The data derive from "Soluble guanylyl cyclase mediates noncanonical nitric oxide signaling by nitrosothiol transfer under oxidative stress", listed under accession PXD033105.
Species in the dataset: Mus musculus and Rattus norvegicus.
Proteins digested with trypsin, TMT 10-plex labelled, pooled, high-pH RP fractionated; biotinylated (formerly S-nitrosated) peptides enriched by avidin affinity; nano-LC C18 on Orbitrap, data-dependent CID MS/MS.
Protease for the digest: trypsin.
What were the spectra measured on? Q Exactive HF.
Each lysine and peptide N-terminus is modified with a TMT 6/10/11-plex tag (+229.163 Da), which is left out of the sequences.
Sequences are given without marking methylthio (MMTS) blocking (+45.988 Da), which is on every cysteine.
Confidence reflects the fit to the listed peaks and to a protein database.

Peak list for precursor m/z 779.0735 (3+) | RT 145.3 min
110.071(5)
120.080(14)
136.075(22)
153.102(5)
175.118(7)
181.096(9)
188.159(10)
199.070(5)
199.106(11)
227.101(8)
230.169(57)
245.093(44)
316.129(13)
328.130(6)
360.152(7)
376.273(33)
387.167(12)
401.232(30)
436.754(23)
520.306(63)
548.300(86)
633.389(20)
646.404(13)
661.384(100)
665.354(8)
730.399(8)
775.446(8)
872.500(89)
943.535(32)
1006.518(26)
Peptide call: GGGFLPM[Oxidation]TPM[Oxidation]AAAPEGNVK, 0.99
Modified residues: oxidation on M7 and oxidation on M10
Elemental formula: C97[13C]8H169N23[15N]2O30S2
Error: -5.6 ppm
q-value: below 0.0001
Precursor neutral mass: 2334.199 Da
Order not shown by the fragments: G1-G3, P6-T8, P9-A12, G16-V18
Identified fragments:
y1 376.273
y4 646.404
y5 775.446
y6 872.500
y6++ 436.754
y7 943.535
y11++ 665.354
b3 401.232
b4 548.300
b5 661.384
b8 1006.518
a4 520.306
a5 633.389
internal TP-H2O 181.096
internal TP 199.106
internal PE 227.101
internal PM[Oxidation] 245.093
internal PM[Oxidation]A 316.129
internal PM[Oxidation]AA 387.167
Imm-F 120.080
whole tag 230.169